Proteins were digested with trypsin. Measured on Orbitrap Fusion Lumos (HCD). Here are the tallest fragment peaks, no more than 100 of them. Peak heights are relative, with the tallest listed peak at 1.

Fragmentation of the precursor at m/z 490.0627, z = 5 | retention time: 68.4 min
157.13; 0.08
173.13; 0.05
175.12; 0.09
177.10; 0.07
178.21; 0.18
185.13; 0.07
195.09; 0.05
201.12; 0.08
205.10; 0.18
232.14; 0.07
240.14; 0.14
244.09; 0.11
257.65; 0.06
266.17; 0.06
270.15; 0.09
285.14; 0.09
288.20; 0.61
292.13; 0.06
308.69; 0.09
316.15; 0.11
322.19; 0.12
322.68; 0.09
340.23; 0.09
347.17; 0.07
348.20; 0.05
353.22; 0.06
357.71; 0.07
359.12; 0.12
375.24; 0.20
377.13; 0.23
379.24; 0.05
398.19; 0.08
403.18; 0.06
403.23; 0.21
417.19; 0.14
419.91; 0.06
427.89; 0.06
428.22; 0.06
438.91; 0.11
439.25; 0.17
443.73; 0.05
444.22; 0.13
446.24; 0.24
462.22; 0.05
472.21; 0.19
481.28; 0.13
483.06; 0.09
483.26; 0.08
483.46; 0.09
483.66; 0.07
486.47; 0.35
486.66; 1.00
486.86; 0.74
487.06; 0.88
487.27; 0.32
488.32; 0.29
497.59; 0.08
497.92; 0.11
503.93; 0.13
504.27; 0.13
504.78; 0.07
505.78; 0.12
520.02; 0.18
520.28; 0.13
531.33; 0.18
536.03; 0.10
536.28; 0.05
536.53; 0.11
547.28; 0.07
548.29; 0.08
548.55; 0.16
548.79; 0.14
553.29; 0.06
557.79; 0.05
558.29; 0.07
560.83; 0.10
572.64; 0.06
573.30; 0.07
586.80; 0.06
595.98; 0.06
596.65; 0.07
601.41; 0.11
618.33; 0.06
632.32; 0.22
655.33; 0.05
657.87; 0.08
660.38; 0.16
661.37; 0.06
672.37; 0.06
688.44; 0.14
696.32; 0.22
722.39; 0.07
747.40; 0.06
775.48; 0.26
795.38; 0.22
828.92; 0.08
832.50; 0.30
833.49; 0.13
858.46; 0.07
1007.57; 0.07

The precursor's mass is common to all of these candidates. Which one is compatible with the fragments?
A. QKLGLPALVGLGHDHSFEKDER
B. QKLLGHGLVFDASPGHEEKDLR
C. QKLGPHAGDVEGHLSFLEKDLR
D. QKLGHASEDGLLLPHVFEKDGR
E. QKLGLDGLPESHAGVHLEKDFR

C; QKLGPHAGDVEGHLSFLEKDLR.

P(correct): 0.99
Fragment annotation:
| m/z | ion |
|---|---|
| 175.12 | y1 |
| 240.14 | b2-NH3 |
| 244.09 | internal-AGD |
| 257.65 | y4-NH3++ |
| 266.17 | y4++ |
| 288.20 | y2 |
| 322.19 | b6-H2O++ |
| 322.68 | b6-NH3++ |
| 348.20 | internal-LSF |
| 353.22 | b3-NH3 |
| 357.71 | b7-H2O++ |
| 403.23 | y3 |
| 419.91 | y10+++ |
| 438.91 | y11+++ |
| 443.73 | b9-H2O++ |
| 444.22 | b9-NH3++ |
| 486.47 | precursor-H2O^5 |
| 486.66 | precursor-NH3^5 |
| 486.86 | precursor-NH3^5 isotope |
| 487.06 | precursor-NH3^5 2nd isotope |
| 487.27 | precursor-NH3^5 3rd isotope |
| 531.33 | y4 |
| 553.29 | y14+++ |
| 557.79 | b11-H2O++ |
| 558.29 | b11-NH3++ |
| 560.83 | y9++ |
| 586.80 | b12-NH3++ |
| 595.98 | y16+++ |
| 655.33 | b13-NH3++ |
| 657.87 | y11++ |
| 660.38 | y5 |
| 722.39 | y12++ |
| 828.92 | b16-NH3++ |
| 1007.57 | y8 |